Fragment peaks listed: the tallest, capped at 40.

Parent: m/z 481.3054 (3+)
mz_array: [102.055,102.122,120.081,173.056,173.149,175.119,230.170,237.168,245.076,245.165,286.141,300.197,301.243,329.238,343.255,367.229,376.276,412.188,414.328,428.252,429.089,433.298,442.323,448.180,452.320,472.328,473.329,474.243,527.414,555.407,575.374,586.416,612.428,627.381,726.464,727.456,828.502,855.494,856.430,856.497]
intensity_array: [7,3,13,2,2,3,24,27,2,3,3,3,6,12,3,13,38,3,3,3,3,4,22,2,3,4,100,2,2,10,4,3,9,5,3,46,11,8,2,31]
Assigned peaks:
102.055,immonium E
173.056,int(GD)
230.170,whole tag
237.168,y2++
245.076,int(DE)
286.141,int(LGD)
301.243,a1+
329.238,b1+
376.276,y1+
414.328,a2+
442.323,b2+
473.329,y2+
527.414,a3+
555.407,b3+
586.416,y3+
612.428,b4+
727.456,b5+
828.502,a6+
856.497,b6+
Putative peptide: [TMT6plex]-VILGDELPK[TMT6plex] (0.99)
Modified residues: a TMT 6/10/11-plex tag on the N-terminus and a TMT 6/10/11-plex tag on K9 | Theoretical neutral mass: 1440.8958 Da | Precursor mass error: -1.0 ppm | Explained intensity: 80% | Cleavages seen: 8 of 8 | Protein match: Proteasome subunit beta type-9 (Psmb9, P28077) | Protein positions: 207-215 | Species: Rattus norvegicus | Observed mass: 1440.894 Da

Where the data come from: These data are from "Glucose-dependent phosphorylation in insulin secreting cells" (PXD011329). The sample is from Rattus norvegicus. Digestion was done with trypsin. Measurements were performed with LTQ Orbitrap Elite as the instrument.